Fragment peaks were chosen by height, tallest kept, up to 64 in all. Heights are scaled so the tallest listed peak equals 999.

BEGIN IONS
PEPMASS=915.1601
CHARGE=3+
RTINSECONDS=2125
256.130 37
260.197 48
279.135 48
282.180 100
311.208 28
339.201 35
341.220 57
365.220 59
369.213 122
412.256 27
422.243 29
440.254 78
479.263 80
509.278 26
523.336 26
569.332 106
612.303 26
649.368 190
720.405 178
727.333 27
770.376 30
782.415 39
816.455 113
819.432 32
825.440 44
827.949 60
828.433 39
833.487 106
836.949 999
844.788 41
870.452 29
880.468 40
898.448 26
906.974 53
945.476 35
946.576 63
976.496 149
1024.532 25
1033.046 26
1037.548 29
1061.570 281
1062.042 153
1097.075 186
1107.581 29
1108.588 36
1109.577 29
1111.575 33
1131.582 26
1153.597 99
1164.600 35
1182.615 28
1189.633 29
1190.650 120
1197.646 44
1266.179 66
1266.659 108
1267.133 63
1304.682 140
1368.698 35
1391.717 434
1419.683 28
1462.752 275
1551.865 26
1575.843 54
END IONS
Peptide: VLGPALAGLPDAEREAMLEQLPPDLK
Est. probability: 0.90
Mods: none
Molecular formula: C122H203N31O38S
Calculated mass: 2742.4626 Da
Mass error: -1.5 ppm
Bonds covered: 9 of 25
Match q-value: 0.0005
Residues whose order the peaks leave open: V1-L2, P4-A5, A7-G8, P10-D11, A12-L21, P22-D24, L25-K26
Explained peaks:
mz,ion
260.20,y(2)
569.33,y(5)
825.44,y(23)+++
870.45,y(15)++
976.50,y(17)++
1024.53,y(18)-NH3++
1033.05,y(18)++
1097.08,y(20)++
1153.60,y(21)++
1266.18,y(24)++

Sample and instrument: The sample was taken from Myxococcus xanthus DK 1622. Experimental condition: strain: DK1622 background; material: cells. Protease: trypsin. Setup: Orbitrap Exploris 480, HCD.